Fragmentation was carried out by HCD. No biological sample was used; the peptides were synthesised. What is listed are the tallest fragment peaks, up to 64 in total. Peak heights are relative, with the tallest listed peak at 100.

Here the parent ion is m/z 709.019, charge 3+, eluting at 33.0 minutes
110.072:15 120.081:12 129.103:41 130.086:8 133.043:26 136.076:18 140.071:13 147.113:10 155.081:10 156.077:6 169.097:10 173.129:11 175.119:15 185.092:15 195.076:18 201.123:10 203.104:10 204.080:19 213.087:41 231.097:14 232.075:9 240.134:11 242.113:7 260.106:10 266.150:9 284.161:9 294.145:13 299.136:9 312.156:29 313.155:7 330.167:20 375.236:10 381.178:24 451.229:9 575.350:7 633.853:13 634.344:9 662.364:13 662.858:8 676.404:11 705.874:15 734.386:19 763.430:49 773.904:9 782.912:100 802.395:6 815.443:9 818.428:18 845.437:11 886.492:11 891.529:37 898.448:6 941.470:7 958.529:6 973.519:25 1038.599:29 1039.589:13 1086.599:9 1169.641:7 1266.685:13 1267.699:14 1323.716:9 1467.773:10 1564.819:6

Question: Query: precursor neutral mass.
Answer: From (m/z − 1.00728) × 3 we get 2124.035 Da.

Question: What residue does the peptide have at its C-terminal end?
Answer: It is arginine (R).

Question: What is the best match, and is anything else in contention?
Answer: ETVC(+57.02)APGSGPMFKSTTVTVR
Probability correct: 99%

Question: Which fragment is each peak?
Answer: y1 175.119, y3 375.236, y5 575.350, y6 676.404, y7 763.430, y8 891.529, y9 1038.599, y10 1169.641, y11 1266.685, y11++ 633.853, y12 1323.716, y12++ 662.364, y13++ 705.874, y14 1467.773, y14++ 734.386, y15 1564.819, y15++ 782.912, y16++ 818.428, y17++ 898.448, b2 231.097, b3 330.167, y15-H2O++ 773.904, b2-H2O 213.087, b3-H2O 312.156, a2 203.104, PG internal 155.081, AP internal 169.097, TV-CO internal 173.129, TV internal 201.123, C(+57.02)A-CO internal 204.080, C(+57.02)A internal 232.075, PGS internal 242.113, VC(+57.02) internal 260.106, PGSG internal 299.136, Imm-F 120.081, Imm-C(cam) 133.043, y11 iso1 1267.699